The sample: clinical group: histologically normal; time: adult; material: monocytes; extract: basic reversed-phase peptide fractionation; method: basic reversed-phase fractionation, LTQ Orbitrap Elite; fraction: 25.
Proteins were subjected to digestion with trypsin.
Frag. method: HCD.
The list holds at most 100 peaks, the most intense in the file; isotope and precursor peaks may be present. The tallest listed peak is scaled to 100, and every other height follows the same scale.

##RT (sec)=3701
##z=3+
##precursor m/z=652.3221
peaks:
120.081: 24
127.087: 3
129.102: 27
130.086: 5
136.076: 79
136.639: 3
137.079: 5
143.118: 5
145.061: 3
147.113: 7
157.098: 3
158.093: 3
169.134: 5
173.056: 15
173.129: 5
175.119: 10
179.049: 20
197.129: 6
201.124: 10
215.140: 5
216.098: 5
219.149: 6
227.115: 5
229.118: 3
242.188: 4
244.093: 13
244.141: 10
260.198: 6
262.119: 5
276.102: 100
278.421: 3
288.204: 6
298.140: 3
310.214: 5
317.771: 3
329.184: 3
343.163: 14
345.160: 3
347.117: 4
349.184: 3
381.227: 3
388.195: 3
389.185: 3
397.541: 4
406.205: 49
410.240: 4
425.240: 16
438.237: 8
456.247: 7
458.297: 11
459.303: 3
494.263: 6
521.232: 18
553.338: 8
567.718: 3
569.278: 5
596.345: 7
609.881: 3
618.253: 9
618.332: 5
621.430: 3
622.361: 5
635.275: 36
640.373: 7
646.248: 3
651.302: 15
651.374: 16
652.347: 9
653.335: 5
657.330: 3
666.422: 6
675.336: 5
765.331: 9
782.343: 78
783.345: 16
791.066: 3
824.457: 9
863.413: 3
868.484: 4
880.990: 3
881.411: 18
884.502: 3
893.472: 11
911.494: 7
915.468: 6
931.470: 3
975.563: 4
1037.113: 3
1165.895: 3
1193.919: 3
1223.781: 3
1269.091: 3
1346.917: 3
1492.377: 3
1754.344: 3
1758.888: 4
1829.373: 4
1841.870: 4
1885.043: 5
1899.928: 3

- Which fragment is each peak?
  * 120.081 = Imm-F
* 136.076 = Imm-Y
* 137.079 = Imm-Y 13C
* 145.061 = int(GS)
* 158.093 = y1-NH3
* 169.134 = int(PV-CO)
* 173.056 = int(DG)
* 175.119 = y1
* 197.129 = int(PV)
* 201.124 = int(LD-CO)
* 229.118 = int(LD)
* 242.188 = int(LK)
* 244.141 = y2-H2O
* 262.119 = int(FN)
* 310.214 = int(PVL)
* 349.184 = y3
* 388.195 = y4-H2O
* 406.205 = y4
* 425.240 = int(PVLD)
* 456.247 = b8++
* 521.232 = y5
* 596.345 = b5
* 618.253 = y6-NH3
* 635.275 = y6
* 675.336 = int(PVLDSY)
* 782.343 = y7
* 783.345 = y7 13C
* 824.457 = b7
* 881.411 = y8
* 893.472 = b8-H2O

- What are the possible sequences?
  1. (+43.01)-DLKPVLDSYVFNDGSSR (prob. 99%)